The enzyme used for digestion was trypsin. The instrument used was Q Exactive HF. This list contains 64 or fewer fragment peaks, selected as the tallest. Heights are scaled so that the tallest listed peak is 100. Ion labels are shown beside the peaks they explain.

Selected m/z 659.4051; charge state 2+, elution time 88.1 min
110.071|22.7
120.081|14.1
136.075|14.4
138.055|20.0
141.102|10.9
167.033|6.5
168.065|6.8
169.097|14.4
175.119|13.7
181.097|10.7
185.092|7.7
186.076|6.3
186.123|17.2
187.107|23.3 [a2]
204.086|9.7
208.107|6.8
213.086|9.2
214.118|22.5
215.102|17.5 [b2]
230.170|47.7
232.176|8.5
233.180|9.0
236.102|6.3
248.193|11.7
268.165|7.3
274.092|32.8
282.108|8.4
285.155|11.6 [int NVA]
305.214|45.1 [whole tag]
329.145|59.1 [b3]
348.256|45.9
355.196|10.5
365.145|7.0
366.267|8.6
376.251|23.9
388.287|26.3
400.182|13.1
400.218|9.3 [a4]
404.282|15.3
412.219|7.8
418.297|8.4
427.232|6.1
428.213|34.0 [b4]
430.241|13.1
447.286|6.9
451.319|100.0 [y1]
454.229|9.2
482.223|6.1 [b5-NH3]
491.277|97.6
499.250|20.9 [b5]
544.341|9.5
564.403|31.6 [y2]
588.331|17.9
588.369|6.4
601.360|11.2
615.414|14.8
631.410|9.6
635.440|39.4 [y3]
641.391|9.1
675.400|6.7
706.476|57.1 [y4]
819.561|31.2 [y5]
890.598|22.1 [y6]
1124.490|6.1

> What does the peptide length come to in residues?
It has 10 residues.

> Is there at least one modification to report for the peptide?
Yes. Reportable: a TMTpro tag on K10.

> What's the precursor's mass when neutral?
1316.796 Da; that is (m/z − 1.00728) times 2.

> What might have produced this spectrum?
* DVNVAIAAIK(tmtpro) [firm]

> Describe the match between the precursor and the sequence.
Calculated m/z 659.4067 implies an error of -2.4 ppm.